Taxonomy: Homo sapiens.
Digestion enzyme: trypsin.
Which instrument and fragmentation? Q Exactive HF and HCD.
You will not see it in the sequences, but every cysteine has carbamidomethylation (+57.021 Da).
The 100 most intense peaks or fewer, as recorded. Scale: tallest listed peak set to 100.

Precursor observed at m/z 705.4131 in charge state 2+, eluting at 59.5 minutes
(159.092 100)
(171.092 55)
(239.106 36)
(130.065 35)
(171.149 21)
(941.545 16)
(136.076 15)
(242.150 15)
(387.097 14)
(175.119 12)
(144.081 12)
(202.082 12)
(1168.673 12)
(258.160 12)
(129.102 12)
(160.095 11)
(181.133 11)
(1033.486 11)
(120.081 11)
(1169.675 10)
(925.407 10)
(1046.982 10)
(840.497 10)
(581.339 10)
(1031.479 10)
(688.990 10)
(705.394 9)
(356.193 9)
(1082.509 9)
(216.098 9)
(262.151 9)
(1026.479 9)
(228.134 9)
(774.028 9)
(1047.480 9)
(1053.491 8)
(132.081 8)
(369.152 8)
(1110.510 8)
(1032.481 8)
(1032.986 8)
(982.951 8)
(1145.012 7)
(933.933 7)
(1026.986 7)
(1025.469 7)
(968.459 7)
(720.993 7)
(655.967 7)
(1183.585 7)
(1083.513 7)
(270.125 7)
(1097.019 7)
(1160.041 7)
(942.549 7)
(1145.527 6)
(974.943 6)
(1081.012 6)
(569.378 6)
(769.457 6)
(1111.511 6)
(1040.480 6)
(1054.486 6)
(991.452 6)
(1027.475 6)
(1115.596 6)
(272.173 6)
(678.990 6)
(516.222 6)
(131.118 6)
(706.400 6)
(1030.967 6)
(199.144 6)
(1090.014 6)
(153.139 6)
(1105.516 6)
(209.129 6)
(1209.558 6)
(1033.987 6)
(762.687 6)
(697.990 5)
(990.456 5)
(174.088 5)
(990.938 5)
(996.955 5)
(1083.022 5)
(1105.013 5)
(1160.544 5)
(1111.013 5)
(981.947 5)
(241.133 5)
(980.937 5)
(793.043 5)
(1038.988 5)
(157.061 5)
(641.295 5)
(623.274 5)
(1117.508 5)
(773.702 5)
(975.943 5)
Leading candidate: LQNLTAAEVVVPR
Confidence: 90%
Modifications: none
Molecular formula: C62H108N18O19
Share of listed intensity explained: 11%
Bond coverage: 8 of 12
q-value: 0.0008
Protein: Insulin-like growth factor 2 mRNA-binding protein 1 (IGF2BP1, Q9NZI8)
Taxon: Homo sapiens
Peptide ends: one end was not made by the enzyme
Peak identities: [(175.119, "y1+"), (242.150, "b2+"), (272.173, "y2+"), (356.193, "b3+"), (569.378, "y5+"), (769.457, "y7+"), (840.497, "y8+"), (941.545, "y9+"), (942.549, "y9+ isotope"), (1168.673, "y11+"), (1169.675, "y11+ isotope")]